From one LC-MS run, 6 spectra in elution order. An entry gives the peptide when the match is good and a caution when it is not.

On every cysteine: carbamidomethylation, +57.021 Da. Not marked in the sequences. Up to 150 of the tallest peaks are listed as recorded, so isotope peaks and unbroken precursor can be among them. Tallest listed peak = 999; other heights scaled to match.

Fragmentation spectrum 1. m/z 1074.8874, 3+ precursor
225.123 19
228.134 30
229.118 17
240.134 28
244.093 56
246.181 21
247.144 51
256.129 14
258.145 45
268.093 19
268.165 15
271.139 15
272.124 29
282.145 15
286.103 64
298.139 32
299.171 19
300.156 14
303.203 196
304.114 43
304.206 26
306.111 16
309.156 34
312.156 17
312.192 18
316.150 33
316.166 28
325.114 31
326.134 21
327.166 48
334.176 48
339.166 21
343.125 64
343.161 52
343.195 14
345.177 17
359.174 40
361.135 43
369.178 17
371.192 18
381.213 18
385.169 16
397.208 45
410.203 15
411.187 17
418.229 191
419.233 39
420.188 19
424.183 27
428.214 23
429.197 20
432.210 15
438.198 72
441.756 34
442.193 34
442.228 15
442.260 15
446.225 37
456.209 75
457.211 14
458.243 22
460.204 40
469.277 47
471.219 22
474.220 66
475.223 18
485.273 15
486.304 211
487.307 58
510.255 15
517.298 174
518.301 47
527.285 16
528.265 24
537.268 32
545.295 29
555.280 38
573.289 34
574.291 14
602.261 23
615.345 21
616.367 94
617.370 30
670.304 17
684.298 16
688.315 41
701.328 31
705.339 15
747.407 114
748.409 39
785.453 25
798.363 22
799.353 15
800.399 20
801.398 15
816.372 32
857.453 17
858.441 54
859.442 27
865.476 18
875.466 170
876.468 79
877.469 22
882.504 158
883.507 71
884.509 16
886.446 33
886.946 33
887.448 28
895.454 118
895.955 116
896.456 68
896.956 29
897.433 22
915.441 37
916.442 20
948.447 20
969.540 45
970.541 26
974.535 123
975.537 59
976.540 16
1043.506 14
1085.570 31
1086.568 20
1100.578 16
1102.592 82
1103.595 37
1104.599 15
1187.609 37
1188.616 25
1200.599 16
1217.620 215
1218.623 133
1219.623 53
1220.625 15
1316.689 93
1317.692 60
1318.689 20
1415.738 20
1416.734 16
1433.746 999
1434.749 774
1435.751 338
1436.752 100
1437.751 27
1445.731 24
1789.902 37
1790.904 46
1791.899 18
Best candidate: no confident match

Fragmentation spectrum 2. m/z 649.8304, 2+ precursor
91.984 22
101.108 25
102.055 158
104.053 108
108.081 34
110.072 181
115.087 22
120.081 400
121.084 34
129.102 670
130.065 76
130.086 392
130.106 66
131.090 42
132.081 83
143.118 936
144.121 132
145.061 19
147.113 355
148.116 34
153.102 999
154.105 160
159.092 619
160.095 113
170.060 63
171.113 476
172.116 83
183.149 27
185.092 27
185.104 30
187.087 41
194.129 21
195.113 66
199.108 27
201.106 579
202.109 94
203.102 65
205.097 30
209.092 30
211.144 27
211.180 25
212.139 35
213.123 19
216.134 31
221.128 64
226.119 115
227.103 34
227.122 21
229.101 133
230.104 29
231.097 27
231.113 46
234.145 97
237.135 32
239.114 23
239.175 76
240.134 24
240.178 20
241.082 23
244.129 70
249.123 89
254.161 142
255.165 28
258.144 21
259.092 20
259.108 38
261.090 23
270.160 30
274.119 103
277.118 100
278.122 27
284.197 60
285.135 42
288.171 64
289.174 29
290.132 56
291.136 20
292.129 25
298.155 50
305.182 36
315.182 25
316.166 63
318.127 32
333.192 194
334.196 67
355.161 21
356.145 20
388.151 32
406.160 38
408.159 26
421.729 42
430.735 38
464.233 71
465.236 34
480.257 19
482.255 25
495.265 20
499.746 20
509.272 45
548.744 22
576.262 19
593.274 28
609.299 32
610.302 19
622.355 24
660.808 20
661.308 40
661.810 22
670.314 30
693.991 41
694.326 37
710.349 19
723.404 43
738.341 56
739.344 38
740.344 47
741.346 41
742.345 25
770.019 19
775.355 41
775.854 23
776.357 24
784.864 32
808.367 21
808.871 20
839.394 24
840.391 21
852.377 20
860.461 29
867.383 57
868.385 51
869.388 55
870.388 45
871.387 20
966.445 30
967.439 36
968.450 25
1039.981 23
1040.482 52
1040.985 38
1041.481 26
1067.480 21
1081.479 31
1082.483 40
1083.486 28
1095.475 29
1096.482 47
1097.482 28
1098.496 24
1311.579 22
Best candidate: [+43.0058]-TFFHTLGFASK
Probability: 0.35
Alternatives: [+43.0058]-TFFHTIGFASK (0.35)
I/L variants: identical fragment masses.
Annotated peaks, taking the likeliest candidate: 101.108 is immonium K | 110.072 is immonium H | 120.081 is immonium F | 121.084 is immonium F isotope | 129.102 is y1-H2O+ | 130.086 is y1-NH3+ | 130.106 is y1-H2O+ isotope | 131.090 is y1-NH3+ isotope | 145.061 is b1+ | 147.113 is y1+ | 148.116 is y1+ isotope | 216.134 is y2-H2O+ | 234.145 is y2+ | 274.119 is b2-H2O+ | 292.129 is b2+ | 305.182 is y3+ | 421.729 is y8-H2O++ | 430.735 is y8++ | 495.265 is y9-H2O++ | 509.272 is y5+ | 576.262 is b4+ | 622.355 is y6+ | 723.404 is y7+ | 860.461 is y8+

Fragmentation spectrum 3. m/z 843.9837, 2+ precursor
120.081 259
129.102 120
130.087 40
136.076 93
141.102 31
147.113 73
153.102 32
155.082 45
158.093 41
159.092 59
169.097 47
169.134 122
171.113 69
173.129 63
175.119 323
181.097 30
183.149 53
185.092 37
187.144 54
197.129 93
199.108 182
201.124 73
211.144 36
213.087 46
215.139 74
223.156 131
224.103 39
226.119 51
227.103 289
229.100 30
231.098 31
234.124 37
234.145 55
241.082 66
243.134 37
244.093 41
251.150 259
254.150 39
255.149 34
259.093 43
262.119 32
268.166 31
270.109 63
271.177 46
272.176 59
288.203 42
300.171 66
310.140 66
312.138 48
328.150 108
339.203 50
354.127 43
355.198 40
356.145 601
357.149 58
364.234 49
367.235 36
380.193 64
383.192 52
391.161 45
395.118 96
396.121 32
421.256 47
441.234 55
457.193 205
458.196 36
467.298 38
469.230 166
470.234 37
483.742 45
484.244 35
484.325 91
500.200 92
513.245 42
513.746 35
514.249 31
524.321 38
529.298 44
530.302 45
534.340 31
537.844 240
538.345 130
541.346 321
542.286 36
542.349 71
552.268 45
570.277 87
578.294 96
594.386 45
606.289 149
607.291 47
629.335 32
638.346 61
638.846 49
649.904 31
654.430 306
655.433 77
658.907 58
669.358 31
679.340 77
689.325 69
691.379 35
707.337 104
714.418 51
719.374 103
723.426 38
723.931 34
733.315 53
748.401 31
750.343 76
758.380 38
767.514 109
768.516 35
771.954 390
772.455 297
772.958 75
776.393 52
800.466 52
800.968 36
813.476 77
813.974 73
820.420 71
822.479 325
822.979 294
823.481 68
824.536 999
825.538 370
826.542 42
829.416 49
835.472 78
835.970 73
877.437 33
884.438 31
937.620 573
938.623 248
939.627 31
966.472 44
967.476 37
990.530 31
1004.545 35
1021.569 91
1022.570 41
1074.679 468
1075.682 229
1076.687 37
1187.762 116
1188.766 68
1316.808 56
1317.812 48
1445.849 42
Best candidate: [+43.0058]-TPEELHLGILGPVIR
Probability: 0.90
Modifications: carbamylation on the N-terminus | Calculated monoisotopic mass: 1685.9465 Da
Annotated peaks: 155.082 is internal-GP | 158.093 is y1-NH3+ | 169.134 is internal-PV-CO | 171.113 is internal-LG | 175.119 is y1+ | 197.129 is internal-PV | 199.108 is internal-PE-CO | 215.139 is internal-EL-CO | 223.156 is internal-LH-CO | 224.103 is b2-H2O+ | 227.103 is internal-PE | 231.098 is internal-EE-CO | 241.082 is internal-EE-H2O | 243.134 is internal-EL | 251.150 is internal-LH | 254.150 is internal-GPV | 259.093 is internal-EE | 268.166 is internal-LGP | 271.177 is y2-NH3+ | 288.203 is y2+ | 356.145 is internal-PEE | 357.149 is internal-PEE isotope | 364.234 is internal-LHL | 367.235 is internal-LGPV | 380.193 is internal-ELH | 421.256 is internal-LHLG | 467.298 is y4-NH3+ | 469.230 is internal-PEEL | 470.234 is internal-PEEL isotope | 484.325 is y4+ | 500.200 is b4+ | 524.321 is y5-NH3+ | 537.844 is y10++ | 538.345 is y10++ isotope | 541.346 is y5+ | 542.349 is y5+ isotope | 594.386 is y11++ | 606.289 is internal-PEELH | 607.291 is internal-PEELH isotope | 649.904 is y12-H2O++ | 654.430 is y6+ | 655.433 is y6+ isotope | 658.907 is y12++ | 691.379 is b13-H2O++ | 714.418 is y13-H2O++ | 719.374 is internal-PEELHL | 723.426 is y13++ | 723.931 is y13++ isotope | 750.343 is b6+ | 767.514 is y7+ | 768.516 is y7+ isotope | 771.954 is y14++ | 772.455 is y14++ isotope | 772.958 is y14++ 2nd isotope | 824.536 is y8+ | 825.538 is y8+ isotope | 826.542 is y8+ 2nd isotope | 835.472 is p-NH3++ | 835.970 is p-NH3++ isotope | 937.620 is y9+ | 938.623 is y9+ isotope | 939.627 is y9+ 2nd isotope | 1074.679 is y10+ | 1075.682 is y10+ isotope | 1076.687 is y10+ 2nd isotope | 1187.762 is y11+ | 1188.766 is y11+ isotope | 1316.808 is y12+ | 1317.812 is y12+ isotope | 1445.849 is y13+

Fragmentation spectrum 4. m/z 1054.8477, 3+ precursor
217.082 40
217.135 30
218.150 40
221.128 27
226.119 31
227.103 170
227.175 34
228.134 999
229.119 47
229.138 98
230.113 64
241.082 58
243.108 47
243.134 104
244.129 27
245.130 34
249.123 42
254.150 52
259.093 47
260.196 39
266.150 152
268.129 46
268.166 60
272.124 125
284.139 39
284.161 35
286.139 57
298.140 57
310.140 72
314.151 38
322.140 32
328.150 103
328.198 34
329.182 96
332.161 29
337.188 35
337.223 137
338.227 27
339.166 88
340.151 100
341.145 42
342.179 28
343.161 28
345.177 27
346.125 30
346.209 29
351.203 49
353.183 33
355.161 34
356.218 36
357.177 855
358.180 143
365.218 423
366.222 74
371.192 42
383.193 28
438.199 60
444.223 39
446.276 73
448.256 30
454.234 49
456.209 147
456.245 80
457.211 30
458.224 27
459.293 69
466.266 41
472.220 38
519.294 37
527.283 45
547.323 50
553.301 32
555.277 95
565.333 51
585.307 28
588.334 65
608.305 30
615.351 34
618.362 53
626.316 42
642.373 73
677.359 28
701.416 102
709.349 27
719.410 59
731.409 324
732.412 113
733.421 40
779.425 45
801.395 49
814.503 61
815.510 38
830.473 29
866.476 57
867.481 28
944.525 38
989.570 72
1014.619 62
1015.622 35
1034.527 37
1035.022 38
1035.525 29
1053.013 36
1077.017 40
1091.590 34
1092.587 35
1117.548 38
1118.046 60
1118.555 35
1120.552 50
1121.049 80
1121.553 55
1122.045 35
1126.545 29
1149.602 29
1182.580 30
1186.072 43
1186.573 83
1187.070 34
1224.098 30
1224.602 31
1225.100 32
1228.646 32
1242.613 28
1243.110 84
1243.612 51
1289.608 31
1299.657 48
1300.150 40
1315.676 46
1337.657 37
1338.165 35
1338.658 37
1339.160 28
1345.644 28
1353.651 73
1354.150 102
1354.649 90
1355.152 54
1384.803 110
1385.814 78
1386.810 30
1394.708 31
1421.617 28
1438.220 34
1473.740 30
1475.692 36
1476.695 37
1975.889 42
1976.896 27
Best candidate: NIEVPETQVATFECEVSHFNVPSTWLK as its M+1 isotope
Probability: 0.90
Modifications: only the fixed ones | Calculated monoisotopic mass: 3160.5176 Da
Annotated peaks: 228.134 is b2+ | 229.138 is b2+ isotope | 260.196 is y2+ | 266.150 is internal-VPS-H2O | 268.129 is internal-PST-H2O | 284.161 is internal-VPS | 286.139 is internal-PST | 310.140 is internal-PET-H2O | 328.150 is internal-PET | 329.182 is a3+ | 339.166 is b3-H2O+ | 340.151 is b3-NH3+ | 357.177 is b3+ | 358.180 is b3+ isotope | 446.276 is y3+ | 456.209 is internal-PETQ | 456.245 is b4+ | 457.211 is internal-PETQ isotope | 458.224 is internal-ETQV | 472.220 is internal-PSTW | 547.323 is y4+ | 553.301 is b5+ | 555.277 is internal-PETQV | 585.307 is internal-PSTWL | 626.316 is internal-PETQVA | 731.409 is y6+ | 732.412 is y6+ isotope | 733.421 is y6+ 2nd isotope | 830.473 is y7+ | 944.525 is y8+ | 1091.590 is y9+ | 1092.587 is y9+ isotope | 1228.646 is y10+ | 1315.676 is y11+ | 1353.651 is y23++ | 1354.150 is y23++ isotope | 1354.649 is y23++ 2nd isotope | 1355.152 is y23++ 3rd isotope

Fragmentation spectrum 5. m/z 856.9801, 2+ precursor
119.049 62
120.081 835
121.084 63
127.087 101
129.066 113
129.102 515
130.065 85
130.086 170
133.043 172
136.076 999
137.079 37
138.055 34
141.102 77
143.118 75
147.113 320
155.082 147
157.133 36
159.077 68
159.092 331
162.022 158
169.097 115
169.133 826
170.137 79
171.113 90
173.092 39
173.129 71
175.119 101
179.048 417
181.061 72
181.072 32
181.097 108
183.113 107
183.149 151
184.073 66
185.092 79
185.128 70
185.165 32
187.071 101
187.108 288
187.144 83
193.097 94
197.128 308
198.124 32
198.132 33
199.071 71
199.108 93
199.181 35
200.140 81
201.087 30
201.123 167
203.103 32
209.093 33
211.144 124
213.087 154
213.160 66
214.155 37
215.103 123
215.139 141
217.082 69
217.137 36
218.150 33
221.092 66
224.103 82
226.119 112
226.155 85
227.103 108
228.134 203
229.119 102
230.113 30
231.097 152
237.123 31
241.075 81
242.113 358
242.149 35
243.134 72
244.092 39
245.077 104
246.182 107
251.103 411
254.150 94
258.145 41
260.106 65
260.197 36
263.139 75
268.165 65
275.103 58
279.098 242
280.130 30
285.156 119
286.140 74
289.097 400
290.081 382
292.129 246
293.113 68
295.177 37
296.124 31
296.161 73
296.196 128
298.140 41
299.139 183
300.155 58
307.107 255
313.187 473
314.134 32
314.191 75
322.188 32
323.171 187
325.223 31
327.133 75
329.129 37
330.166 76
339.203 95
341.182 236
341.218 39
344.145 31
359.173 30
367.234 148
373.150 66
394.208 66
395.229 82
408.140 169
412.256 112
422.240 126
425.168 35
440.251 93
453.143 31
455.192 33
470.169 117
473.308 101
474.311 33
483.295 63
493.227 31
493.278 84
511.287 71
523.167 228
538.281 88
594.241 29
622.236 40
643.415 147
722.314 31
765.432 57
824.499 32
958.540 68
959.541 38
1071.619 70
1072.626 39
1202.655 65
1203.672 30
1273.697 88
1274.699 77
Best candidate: SGPVVAMIWEGLNIVK
Probability: 0.99
Modifications: none | Calculated monoisotopic mass: 1711.9331 Da | Cleavage: one end was not made by the enzyme
Annotated peaks: 129.102 is y1-H2O+ | 130.086 is y1-NH3+ | 147.113 is y1+ | 159.092 is immonium W | 224.103 is b3-H2O+ | 242.113 is b3+ | 246.182 is y2+ | 313.187 is a4+ | 314.191 is a4+ isotope | 323.171 is b4-H2O+ | 341.182 is b4+ | 412.256 is a5+ | 422.240 is b5-H2O+ | 440.251 is b5+ | 473.308 is y4+ | 474.311 is y4+ isotope | 483.295 is a6+ | 493.278 is b6-H2O+ | 511.287 is b6+ | 643.415 is y6+ | 958.540 is y8+ | 959.541 is y8+ isotope | 1071.619 is y9+ | 1072.626 is y9+ isotope | 1202.655 is y10+ | 1273.697 is y11+ | 1274.699 is y11+ isotope

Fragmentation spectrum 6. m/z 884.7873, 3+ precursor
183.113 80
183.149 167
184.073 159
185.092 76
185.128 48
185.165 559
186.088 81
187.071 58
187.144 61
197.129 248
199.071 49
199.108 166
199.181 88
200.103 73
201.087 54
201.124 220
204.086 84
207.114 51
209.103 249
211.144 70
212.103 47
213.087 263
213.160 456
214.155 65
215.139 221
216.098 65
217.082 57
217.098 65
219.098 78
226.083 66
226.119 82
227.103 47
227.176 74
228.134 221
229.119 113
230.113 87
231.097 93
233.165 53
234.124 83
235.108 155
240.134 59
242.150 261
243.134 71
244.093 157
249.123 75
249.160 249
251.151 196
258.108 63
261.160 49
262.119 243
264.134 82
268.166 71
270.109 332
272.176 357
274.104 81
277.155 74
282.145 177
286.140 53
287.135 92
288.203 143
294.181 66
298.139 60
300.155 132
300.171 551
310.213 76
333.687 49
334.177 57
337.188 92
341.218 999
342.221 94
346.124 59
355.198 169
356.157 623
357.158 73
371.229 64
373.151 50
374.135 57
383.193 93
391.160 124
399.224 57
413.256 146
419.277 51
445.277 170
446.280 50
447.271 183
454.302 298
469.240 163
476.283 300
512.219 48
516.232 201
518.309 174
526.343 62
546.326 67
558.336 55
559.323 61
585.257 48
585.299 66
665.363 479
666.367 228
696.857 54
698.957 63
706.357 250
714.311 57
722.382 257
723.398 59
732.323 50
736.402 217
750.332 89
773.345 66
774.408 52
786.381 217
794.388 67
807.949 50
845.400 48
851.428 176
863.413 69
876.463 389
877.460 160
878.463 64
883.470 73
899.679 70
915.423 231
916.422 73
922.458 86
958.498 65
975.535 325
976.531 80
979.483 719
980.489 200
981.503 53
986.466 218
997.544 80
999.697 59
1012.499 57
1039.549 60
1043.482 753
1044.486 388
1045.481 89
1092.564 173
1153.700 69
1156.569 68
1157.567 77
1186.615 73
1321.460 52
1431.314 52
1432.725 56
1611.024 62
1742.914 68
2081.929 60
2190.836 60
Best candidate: WLILNTQQPDGIFNEFAPVIHAE
Probability: 0.90
Modifications: none | Calculated monoisotopic mass: 2651.3384 Da | Cleavage: one end was not made by the enzyme
Annotated peaks: 201.087 is y2-H2O+ | 219.098 is y2+ | 226.119 is y4-H2O++ | 272.176 is a2+ | 300.171 is b2+ | 356.157 is y3+ | 357.158 is y3+ isotope | 413.256 is b3+ | 469.240 is y4+ | 526.343 is b4+ | 665.363 is y6+ | 666.367 is y6+ isotope | 736.402 is y7+ | 997.544 is b8+

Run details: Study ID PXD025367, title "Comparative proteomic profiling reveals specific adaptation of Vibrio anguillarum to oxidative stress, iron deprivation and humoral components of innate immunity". Sample conditions: organism: Vibrio anguillarum. The enzyme used for digestion was trypsin. Tandem mass spectra were obtained on Q Exactive by means of HCD fragmentation.